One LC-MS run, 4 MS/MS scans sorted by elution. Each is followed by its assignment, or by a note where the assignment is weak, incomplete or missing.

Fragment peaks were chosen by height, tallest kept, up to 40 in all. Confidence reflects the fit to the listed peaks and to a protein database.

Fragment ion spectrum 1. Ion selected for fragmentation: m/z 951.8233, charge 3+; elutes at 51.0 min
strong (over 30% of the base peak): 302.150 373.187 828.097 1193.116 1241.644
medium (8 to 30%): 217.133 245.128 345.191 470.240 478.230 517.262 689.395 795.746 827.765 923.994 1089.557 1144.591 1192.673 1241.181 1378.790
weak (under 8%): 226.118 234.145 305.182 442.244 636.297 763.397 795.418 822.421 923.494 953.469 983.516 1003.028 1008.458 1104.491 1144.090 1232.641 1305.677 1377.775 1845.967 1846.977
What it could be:
1. PFGAPPPADSAPQQN(+0.98)GQPLRPLVPDASK, leaning
2. PFGAPPPADSAPQ(+0.98)QNGQPLRPLVPDASK, doubtful
Peak labels for the leading candidate:
| m/z | ion |
|---|---|
| 217.13 | a2 |
| 226.12 | int. GAP |
| 234.15 | y2 |
| 245.13 | b2 |
| 302.15 | b3 |
| 305.18 | y3 |
| 345.19 | a4 |
| 373.19 | b4 |
| 442.24 | a5 |
| 470.24 | b5 |
| 478.23 | int. PPPAD |
| 517.26 | y5 |
| 689.40 | y13²⁺ |
| 923.49 | y17²⁺ |
| 923.99 | y17²⁺ iso1 |
| 1144.09 | y22²⁺ |
| 1377.78 | y13 |
| 1378.79 | y13 iso1 |
| 1845.97 | y17 |
| 1846.98 | y17 iso1 |

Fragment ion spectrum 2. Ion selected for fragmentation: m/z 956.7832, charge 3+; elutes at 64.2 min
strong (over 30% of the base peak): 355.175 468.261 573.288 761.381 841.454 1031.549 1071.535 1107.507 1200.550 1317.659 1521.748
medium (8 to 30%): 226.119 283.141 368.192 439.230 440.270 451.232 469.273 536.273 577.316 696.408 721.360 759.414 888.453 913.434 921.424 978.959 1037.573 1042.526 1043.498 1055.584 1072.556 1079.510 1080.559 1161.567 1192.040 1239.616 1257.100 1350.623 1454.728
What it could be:
1. PAWLWGAEMGANEHGVC(+57.02)IANEAINTR via the M+1 peak, fairly confident
Peak labels:
| m/z | ion |
|---|---|
| 355.18 | b3 |
| 468.26 | b4 |
| 888.45 | y8 |
| 913.43 | y17²⁺ |
| 978.96 | y18²⁺ |
| 1107.51 | y21²⁺ |
| 1161.57 | y10 |
| 1192.04 | y22-NH3²⁺ |
| 1200.55 | y22²⁺ |
| 1257.10 | y23²⁺ |
| 1317.66 | y12 |
| 1454.73 | y13 |

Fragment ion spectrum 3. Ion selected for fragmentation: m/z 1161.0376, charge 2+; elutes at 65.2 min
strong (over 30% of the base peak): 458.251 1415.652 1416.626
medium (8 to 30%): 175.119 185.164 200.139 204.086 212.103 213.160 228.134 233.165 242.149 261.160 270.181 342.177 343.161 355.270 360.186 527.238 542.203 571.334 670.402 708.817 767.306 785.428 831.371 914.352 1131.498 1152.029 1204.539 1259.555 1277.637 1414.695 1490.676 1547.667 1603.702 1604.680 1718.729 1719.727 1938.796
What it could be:
1. IVGIGYNGMPN(+0.98)GC(+57.02)SDDVLPWR, confident
Precursor error: -0.4 ppm
Peak labels:
| m/z | ion |
|---|---|
| 175.12 | y1 |
| 185.16 | a2 |
| 213.16 | b2 |
| 228.13 | int. GIG |
| 270.18 | b3 |
| 458.25 | y3 |
| 571.33 | y4 |
| 670.40 | y5 |
| 708.82 | y12²⁺ |
| 785.43 | y6 |
| 1152.03 | prec-H2O²⁺ |
| 1204.54 | y10 |
| 1416.63 | y12 |
| 1547.67 | y13 |
| 1604.68 | y14 |
| 1718.73 | y15 |
| 1719.73 | y15 iso1 |
| 1938.80 | y17 |

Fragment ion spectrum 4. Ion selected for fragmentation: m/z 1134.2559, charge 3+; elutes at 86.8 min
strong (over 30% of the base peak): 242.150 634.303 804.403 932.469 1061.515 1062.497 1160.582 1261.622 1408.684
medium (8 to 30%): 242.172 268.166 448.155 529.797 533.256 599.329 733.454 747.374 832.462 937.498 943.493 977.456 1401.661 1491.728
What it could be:
1. LVAEVSLQNPLPVALEGC(+57.02)TFTVEGAGLTEEQK via the M+1 peak, fairly confident
Peak labels:
| m/z | ion |
|---|---|
| 242.15 | int. LQ |
| 268.17 | int. PVA |
| 533.26 | y4 |
| 599.33 | b6 |
| 634.30 | y5 |
| 747.37 | y6 |
| 804.40 | y7 |
| 932.47 | y9 |
| 937.50 | b9-NH3 |
| 1061.52 | y10 |
| 1160.58 | y11 |
| 1261.62 | y12 |
| 1408.68 | y13 |
| 1491.73 | y14-H2O |

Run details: This sample is of Homo sapiens origin. Sample details: strain: HCA2-hTert; material: primary fibroblasts; genotype: ATG5 knockout; treatment: heavy SILAC labeling (13C6 Arg, 13C6 Lys); time: 4 days of labeling; medium: SILAC MEM with 15% dialyzed FBS; setting: confluent quiescent culture; fraction: 5. The protease used was trypsin. Peptides were fragmented with HCD.